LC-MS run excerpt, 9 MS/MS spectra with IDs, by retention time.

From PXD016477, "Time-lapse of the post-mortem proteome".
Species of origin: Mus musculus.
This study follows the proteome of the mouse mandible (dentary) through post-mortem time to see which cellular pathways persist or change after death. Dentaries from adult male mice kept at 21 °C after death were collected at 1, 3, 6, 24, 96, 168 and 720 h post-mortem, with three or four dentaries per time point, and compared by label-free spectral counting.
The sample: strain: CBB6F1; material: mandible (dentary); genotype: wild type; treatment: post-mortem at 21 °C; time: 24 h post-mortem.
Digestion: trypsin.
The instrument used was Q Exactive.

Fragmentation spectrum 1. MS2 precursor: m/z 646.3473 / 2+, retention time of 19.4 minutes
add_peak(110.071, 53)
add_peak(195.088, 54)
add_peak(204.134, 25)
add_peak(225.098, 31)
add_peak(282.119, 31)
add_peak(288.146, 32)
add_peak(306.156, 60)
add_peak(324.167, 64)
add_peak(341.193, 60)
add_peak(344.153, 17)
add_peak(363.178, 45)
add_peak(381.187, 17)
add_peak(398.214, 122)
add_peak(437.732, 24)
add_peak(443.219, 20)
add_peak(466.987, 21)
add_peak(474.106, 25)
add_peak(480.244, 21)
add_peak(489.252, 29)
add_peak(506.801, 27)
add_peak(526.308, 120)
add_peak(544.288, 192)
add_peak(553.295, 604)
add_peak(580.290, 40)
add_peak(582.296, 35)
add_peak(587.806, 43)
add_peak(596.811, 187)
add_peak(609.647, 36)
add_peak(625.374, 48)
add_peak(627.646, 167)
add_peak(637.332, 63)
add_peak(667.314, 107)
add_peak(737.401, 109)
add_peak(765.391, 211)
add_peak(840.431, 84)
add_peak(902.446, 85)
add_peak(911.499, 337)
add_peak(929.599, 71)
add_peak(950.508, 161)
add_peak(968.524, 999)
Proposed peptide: VSHGSAQVKGHGK (99%)
Chemical formula: C54H90N20O17
Backbone bonds with an ion: 9 of 12
Neutral mass: 1290.680 Da
Order not fixed by the main ion series: S5-Q7, G12-K13
Fragment assignments: imm H 110.07; int(HG) 195.09; y2+ 204.13; int(SH) 225.10; int(SHG) 282.12; b3-H2O+ 306.16; b3+ 324.17; y3+ 341.19; int(GSAQ) 344.15; b4-H2O+ 363.18; b4+ 381.19; y4+ 398.21; y5+ 526.31; y11-H2O++ 544.29; y11++ 553.30; y12-H2O++ 587.81; y12++ 596.81; y6+ 625.37; b7+ 667.31; y9+ 911.50; y10-H2O+ 950.51; y10+ 968.52

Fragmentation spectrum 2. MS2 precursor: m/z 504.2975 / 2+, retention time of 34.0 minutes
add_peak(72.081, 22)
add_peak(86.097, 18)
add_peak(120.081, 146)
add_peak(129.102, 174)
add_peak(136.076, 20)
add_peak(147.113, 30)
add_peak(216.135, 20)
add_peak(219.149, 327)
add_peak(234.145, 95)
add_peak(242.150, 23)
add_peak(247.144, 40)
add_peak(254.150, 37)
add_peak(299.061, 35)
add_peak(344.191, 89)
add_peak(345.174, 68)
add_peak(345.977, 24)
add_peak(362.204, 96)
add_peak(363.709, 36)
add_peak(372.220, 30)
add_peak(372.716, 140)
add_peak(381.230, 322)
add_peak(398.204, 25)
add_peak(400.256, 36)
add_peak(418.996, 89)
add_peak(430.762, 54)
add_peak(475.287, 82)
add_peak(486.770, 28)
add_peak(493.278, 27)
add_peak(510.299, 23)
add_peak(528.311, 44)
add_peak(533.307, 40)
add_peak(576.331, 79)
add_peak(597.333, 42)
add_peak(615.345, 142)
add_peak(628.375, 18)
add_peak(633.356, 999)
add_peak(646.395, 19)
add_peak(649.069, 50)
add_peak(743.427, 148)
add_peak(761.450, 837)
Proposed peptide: FVKGTIQSK (99%)
Chemical formula: C46H78N12O13
Backbone bonds with an ion: 8 of 8
Species: Mus musculus
Neutral mass: 1006.580 Da
Order not fixed by the main ion series: none
Fragment assignments: imm V 72.08; imm L/I 86.10; imm F 120.08; y1-H2O+ 129.10; y1+ 147.11; y2-H2O+ 216.14; a2+ 219.15; y2+ 234.15; int(IQ) 242.15; b2+ 247.14; y3-H2O+ 344.19; y3-NH3+ 345.17; y3+ 362.20; y7-H2O++ 372.22; y7-NH3++ 372.72; y7++ 381.23; int(KGTI) 400.26; y8++ 430.76; y4+ 475.29; b5+ 533.31; y5+ 576.33; y6-H2O+ 615.35; b6-H2O+ 628.38; y6+ 633.36; b6+ 646.40; y7+ 761.45

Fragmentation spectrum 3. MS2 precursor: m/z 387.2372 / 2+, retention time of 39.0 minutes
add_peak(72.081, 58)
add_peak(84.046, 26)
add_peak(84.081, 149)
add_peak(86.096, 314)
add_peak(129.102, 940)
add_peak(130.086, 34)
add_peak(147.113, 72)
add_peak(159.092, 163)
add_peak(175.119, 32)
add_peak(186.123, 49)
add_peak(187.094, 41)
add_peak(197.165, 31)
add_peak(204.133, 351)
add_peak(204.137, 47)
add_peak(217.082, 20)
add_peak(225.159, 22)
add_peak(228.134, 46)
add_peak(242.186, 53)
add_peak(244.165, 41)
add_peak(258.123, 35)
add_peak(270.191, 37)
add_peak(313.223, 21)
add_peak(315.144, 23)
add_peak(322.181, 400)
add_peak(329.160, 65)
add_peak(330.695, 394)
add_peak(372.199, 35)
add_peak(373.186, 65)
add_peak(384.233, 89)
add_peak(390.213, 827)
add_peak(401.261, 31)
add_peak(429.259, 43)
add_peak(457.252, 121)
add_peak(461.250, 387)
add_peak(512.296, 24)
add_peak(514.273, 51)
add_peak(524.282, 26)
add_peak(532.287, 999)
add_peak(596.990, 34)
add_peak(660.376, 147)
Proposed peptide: IKAAWGK (99%)
Chemical formula: C37H60N10O8
Backbone bonds with an ion: 6 of 6
Neutral mass: 772.460 Da
Order not fixed by the main ion series: none
Fragment assignments: imm K-NH3 84.08; imm L/I 86.10; y1-H2O+ 129.10; y1-NH3+ 130.09; y1+ 147.11; imm W 159.09; y2-H2O+ 186.12; y2+ 204.13; b2-NH3+ 225.16; b2+ 242.19; int(AW) 258.12; b3+ 313.22; int(AWG) 315.14; y6-NH3++ 322.18; int(AAW) 329.16; y6++ 330.70; y3-NH3+ 373.19; y3+ 390.21; int(KAAW) 457.25; y4+ 461.25; y5+ 532.29; y6+ 660.38

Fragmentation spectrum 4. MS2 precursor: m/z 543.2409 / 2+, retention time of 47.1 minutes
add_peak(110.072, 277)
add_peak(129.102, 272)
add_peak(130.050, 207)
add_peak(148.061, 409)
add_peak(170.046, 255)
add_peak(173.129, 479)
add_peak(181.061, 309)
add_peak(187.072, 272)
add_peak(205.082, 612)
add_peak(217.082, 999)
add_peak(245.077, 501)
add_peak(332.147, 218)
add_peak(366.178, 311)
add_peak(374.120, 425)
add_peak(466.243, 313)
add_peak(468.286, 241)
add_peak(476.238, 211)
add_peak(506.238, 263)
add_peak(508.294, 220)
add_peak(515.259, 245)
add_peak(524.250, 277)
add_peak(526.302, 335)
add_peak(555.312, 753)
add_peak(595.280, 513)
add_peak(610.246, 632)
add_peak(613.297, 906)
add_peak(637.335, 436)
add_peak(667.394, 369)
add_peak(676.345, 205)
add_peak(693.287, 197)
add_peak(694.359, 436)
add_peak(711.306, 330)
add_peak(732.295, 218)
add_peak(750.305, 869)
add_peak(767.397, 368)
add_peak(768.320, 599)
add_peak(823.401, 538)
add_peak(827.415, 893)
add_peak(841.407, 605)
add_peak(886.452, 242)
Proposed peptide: DEEVHTGLGE (99%)
Chemical formula: C44H68N12O20
Backbone bonds with an ion: 7 of 9
Species: Mus musculus
Neutral mass: 1084.467 Da
Order not fixed by the main ion series: D1-E2, T6-G7
Fragment assignments: imm H 110.07; y1-H2O+ 130.05; y1+ 148.06; y2-H2O+ 187.07; y2+ 205.08; a2+ 217.08; b2+ 245.08; int(EVH) 366.18; b3+ 374.12; y5+ 476.24; y6-H2O+ 595.28; b5+ 610.25; y6+ 613.30; b6-H2O+ 693.29; y7-H2O+ 694.36; b7-H2O+ 750.31; b7+ 768.32; y8-H2O+ 823.40; y8+ 841.41

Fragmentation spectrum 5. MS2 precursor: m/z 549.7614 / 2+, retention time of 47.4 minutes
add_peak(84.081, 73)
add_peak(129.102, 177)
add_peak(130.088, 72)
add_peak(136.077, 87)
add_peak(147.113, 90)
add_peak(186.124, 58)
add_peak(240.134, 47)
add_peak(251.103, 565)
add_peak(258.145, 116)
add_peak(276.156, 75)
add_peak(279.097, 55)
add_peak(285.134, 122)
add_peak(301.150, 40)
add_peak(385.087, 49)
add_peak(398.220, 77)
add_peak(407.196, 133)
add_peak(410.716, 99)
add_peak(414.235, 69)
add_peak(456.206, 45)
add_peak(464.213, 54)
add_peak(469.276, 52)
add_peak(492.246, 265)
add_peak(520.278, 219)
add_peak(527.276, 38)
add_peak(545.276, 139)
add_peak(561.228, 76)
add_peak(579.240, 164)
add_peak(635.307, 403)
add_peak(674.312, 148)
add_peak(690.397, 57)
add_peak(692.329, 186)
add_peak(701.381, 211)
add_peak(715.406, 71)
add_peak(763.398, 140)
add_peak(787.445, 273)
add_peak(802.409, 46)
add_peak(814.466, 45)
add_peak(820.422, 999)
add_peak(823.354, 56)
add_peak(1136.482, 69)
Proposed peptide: DYGKDLMEK (99%)
Chemical formula: C47H75N11O17S
Backbone bonds with an ion: 8 of 8
Species: Mus musculus
Neutral mass: 1097.508 Da
Order not fixed by the main ion series: none
Fragment assignments: imm K-NH3 84.08; y1-H2O+ 129.10; y1-NH3+ 130.09; imm Y 136.08; y1+ 147.11; int(GK) 186.12; a2+ 251.10; y2-H2O+ 258.15; y2+ 276.16; b2+ 279.10; int(GKD) 301.15; y3+ 407.20; y7++ 410.72; int(GKDL) 414.24; b4+ 464.21; y8++ 492.25; y4+ 520.28; b5-H2O+ 561.23; b5+ 579.24; y5+ 635.31; b6-H2O+ 674.31; b6+ 692.33; y6+ 763.40; y7-H2O+ 802.41; y7+ 820.42

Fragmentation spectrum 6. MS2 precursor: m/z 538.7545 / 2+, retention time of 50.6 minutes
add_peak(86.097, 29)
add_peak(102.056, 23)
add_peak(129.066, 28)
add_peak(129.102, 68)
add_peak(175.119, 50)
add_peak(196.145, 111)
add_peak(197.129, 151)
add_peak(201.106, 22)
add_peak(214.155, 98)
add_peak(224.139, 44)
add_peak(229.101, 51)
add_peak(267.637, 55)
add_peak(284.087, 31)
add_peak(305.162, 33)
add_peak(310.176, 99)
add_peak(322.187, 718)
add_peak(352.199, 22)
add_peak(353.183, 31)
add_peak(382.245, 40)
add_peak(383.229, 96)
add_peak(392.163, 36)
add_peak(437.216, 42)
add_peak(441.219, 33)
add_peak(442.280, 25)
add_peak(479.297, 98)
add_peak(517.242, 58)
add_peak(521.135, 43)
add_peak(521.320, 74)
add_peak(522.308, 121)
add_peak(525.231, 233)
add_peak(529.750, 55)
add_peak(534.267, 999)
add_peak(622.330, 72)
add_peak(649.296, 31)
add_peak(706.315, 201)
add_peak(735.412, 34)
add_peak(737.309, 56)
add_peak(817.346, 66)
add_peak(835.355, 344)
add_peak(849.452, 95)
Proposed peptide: QIEGDPDFR (99%)
Chemical formula: C46H69N13O17
Backbone bonds with an ion: 7 of 8
Species: Mus musculus
Neutral mass: 1075.494 Da
Order not fixed by the main ion series: Q1-I2
Fragment assignments: imm L/I 86.10; imm E 102.06; y1+ 175.12; a2+ 214.16; b2-H2O+ 224.14; y4++ 267.64; y2-NH3+ 305.16; y2+ 322.19; b3-H2O+ 353.18; y3+ 437.22; y4-NH3+ 517.24; b5-H2O+ 525.23; prec-H2O++ 529.75; y4+ 534.27; y5+ 649.30; y6+ 706.32; b7-H2O+ 737.31; y7-H2O+ 817.35; y7+ 835.36

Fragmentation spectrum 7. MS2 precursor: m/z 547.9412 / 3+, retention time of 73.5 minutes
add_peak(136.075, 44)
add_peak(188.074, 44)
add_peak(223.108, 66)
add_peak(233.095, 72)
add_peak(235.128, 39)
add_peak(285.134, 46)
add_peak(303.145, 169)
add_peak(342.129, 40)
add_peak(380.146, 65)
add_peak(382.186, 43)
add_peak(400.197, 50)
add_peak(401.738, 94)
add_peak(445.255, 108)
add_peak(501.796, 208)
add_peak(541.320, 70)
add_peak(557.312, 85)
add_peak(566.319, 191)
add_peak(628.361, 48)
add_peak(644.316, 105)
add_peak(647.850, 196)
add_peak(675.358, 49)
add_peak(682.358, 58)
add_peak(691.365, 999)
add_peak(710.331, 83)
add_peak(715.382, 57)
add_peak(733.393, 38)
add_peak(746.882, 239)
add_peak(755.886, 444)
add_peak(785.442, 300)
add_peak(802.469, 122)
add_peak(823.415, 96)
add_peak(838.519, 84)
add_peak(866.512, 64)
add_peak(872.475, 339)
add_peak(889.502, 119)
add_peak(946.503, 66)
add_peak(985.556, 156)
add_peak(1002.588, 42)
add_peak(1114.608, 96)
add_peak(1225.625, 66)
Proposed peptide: MESYEISPFINRR (99%)
Chemical formula: C72H112N20O22S
Backbone bonds with an ion: 7 of 12
Species: Mus musculus
Neutral mass: 1640.802 Da
Order not fixed by the main ion series: P8-R13
Fragment assignments: imm Y 136.08; a2+ 233.10; int(ESY) 380.15; y6++ 401.74; y8++ 501.80; y4-NH3+ 541.32; y9-H2O++ 557.31; y9++ 566.32; int(PFINR) 628.36; y10++ 647.85; y11-H2O++ 682.36; y11++ 691.37; y12-H2O++ 746.88; y12++ 755.89; y6-NH3+ 785.44; y6+ 802.47; y7-NH3+ 872.48; y7+ 889.50; y8-NH3+ 985.56; y8+ 1002.59; y9-NH3+ 1114.61

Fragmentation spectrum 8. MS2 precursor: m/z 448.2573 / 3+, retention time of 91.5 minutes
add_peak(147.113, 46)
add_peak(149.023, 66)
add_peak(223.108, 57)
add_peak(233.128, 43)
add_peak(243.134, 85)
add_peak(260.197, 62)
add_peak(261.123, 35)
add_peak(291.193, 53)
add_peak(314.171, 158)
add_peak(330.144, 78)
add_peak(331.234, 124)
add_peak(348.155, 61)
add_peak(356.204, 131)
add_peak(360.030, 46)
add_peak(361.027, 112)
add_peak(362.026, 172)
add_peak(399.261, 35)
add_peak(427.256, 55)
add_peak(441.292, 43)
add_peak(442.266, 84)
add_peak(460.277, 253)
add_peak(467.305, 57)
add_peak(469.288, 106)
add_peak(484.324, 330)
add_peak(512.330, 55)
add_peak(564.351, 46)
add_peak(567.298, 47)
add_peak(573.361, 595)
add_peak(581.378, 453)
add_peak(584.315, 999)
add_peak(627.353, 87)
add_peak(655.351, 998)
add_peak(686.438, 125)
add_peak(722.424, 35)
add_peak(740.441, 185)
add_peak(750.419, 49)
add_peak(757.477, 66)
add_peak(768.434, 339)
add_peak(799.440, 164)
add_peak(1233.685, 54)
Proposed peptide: LAVPYSMPPIVR (85%)
Chemical formula: C63H103N15O15S
Backbone bonds with an ion: 3 of 11
Species: Mus musculus
Neutral mass: 1341.750 Da
Order not fixed by the main ion series: L1-Y5, S6-M7, P9-R12
Fragment assignments: y5++ 291.19; y4-NH3+ 467.31; y4+ 484.32; y5-NH3+ 564.35; y5+ 581.38; y7+ 799.44

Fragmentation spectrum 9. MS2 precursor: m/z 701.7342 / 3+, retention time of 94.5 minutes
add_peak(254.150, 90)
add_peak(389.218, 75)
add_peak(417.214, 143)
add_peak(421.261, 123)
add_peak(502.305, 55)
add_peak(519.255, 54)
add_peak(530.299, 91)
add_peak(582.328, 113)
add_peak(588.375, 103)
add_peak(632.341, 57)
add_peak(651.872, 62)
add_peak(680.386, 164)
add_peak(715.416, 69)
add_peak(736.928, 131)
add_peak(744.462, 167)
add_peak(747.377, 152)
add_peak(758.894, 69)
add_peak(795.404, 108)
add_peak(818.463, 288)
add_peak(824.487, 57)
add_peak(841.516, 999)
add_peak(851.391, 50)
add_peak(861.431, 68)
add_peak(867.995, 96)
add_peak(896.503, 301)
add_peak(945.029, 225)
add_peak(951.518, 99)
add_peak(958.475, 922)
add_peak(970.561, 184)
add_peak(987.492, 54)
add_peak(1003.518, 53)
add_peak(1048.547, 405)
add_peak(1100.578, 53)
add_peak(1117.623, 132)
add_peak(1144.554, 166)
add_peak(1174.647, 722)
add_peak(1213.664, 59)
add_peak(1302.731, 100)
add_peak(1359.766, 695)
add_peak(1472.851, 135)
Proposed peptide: LTPGVYIGKGFEPGVTNILK (99%)
Chemical formula: C99H159N23O27
Backbone bonds with an ion: 13 of 19
Species: Mus musculus
Neutral mass: 2102.181 Da
Order not fixed by the main ion series: L1-T2, G14-V15, T16-K20
Fragment assignments: int(PGV) 254.15; int(PGVY) 417.21; y8++ 421.26; int(PGVYI) 530.30; int(PGVTNI) 582.33; y5+ 588.38; y12++ 651.87; y13++ 680.39; y14++ 736.93; y7+ 744.46; y15++ 818.46; y8-NH3+ 824.49; y8+ 841.52; y16++ 868.00; y17++ 896.50; y18++ 945.03; y9+ 970.56; y10+ 1117.62; y11+ 1174.65; y13+ 1359.77; y14+ 1472.85